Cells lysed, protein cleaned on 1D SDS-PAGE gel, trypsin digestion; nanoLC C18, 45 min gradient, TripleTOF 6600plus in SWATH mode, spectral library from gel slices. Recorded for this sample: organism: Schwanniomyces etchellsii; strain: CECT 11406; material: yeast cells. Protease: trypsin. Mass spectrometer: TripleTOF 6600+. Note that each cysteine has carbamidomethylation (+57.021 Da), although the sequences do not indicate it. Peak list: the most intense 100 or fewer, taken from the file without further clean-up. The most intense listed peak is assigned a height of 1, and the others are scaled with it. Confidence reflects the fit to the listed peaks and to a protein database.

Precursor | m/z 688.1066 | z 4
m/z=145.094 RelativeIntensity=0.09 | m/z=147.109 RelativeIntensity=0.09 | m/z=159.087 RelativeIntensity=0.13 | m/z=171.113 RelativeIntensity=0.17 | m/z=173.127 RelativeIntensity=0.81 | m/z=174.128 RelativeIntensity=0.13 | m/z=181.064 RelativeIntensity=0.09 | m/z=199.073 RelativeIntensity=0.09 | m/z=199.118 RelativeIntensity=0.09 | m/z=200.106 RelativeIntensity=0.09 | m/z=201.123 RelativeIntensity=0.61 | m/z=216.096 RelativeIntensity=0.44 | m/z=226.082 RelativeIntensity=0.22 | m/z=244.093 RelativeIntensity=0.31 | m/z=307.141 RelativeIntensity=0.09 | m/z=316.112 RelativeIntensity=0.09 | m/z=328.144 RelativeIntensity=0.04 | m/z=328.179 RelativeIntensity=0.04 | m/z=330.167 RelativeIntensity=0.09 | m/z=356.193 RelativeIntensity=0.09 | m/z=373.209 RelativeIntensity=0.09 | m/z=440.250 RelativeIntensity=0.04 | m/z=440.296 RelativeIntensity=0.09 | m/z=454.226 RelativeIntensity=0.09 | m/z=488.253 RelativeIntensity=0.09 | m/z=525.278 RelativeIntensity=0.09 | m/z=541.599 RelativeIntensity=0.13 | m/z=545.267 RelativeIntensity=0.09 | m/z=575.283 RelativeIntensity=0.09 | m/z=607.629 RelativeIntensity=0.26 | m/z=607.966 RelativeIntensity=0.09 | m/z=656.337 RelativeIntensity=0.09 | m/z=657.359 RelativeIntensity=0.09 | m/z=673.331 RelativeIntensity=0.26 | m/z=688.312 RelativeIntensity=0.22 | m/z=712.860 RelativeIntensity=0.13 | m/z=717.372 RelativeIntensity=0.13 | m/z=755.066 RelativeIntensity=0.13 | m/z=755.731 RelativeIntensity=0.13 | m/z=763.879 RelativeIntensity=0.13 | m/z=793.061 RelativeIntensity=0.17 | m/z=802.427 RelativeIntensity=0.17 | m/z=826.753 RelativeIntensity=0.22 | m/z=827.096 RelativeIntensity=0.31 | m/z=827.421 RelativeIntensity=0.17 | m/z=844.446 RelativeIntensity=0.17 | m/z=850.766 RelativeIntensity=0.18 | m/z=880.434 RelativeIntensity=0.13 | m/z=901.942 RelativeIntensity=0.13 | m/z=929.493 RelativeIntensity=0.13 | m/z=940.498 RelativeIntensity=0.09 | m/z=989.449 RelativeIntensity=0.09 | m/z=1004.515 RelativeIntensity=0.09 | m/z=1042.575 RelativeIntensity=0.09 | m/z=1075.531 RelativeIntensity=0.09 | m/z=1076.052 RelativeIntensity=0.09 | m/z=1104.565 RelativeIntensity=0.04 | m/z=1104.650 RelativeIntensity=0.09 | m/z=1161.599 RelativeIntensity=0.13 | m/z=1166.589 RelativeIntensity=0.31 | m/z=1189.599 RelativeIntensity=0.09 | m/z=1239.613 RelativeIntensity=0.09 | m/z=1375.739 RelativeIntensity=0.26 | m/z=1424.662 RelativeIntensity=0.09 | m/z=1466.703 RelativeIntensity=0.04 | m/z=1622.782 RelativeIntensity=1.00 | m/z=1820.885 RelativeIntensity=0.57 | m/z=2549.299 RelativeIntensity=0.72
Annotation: 673.33 (y5) | 929.49 (y7) | 1042.58 (y8) | 793.06 (y20^3) | 1239.61 (y21^2) | 826.75 (y21^3) | 2549.30 (y22) | 201.12 (b2) | 373.21 (b4) | 1161.60 (y9-H2O) | 173.13 (a2) | 330.17 (internal-TDL)
Putative peptide: SLATDLAAANHFKETHLQKPENWK [90%]
Modifications: none; Formula: C123H189N35O37; Calculated mass: 2748.3984 Da; Precursor mass error: -0.4 ppm; Intensity explained: 28%; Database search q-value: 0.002; Observed mass: 2748.397 Da